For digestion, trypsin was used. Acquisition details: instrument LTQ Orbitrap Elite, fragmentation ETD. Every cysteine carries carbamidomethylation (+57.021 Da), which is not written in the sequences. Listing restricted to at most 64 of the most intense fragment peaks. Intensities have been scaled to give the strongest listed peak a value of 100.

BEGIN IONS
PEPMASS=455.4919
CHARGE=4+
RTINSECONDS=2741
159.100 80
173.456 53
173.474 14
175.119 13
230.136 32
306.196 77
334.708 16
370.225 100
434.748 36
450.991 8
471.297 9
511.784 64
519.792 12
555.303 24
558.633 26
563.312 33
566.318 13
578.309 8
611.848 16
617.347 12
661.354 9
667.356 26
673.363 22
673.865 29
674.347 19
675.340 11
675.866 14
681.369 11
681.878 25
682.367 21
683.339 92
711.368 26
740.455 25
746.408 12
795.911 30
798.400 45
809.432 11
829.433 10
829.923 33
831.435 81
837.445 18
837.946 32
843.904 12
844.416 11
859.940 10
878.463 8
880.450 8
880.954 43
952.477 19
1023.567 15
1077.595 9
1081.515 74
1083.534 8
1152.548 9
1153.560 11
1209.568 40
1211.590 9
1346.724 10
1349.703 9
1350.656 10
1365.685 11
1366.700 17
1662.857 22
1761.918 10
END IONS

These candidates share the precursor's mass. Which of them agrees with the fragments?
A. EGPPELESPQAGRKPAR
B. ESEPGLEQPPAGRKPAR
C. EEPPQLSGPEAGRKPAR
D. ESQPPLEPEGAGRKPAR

C

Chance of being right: 99%
Ions assigned: 159.100 is z1, 175.119 is y1, 230.136 is z2, 306.196 is z5 2+, 334.708 is z6 2+, 370.225 is z7 2+, 434.748 is z8 2+, 511.784 is z10 2+, 555.303 is z11 2+, 558.633 is z16 3+, 611.848 is z12 2+, 675.866 is z13 2+, 683.339 is c13 2+, 711.368 is c6, 740.455 is z7+H, 795.911 is c15 2+, 798.400 is c7, 831.435 is c16 2+, 837.445 is z16 2+, 837.946 is z16 2+ 13C, 952.477 is c9, 1023.567 is z10+H, 1081.515 is c10, 1152.548 is c11, 1153.560 is c11 13C, 1209.568 is c12, 1365.685 is c13, 1366.700 is c13 13C